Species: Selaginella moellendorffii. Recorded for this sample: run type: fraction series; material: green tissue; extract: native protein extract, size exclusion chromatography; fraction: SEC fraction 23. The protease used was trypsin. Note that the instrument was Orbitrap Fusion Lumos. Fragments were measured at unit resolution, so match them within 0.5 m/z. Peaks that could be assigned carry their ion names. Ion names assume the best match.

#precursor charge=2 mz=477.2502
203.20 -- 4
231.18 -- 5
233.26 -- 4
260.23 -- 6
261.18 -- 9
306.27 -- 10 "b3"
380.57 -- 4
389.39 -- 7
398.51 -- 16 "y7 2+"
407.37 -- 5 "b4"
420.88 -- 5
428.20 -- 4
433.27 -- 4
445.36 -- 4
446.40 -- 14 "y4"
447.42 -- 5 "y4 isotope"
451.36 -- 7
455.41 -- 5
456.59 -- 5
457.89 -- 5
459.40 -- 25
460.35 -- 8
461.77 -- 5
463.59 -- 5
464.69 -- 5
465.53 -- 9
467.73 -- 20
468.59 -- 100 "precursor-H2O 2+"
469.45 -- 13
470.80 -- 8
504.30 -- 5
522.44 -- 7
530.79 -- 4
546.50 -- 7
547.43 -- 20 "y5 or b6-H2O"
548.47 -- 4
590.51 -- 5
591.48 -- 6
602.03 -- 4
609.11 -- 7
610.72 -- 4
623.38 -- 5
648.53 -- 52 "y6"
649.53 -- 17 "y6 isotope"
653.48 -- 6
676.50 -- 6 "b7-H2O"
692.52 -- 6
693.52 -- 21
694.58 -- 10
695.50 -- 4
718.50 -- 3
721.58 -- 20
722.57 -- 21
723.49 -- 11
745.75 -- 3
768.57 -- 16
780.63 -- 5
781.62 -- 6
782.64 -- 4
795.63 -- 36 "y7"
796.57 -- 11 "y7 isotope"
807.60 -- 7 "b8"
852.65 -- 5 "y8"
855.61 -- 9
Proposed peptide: TGFTTGELK (99%)
Calculated mass: 952.4866 Da
Mass error: -0.7 ppm
Bonds covered: 6 of 8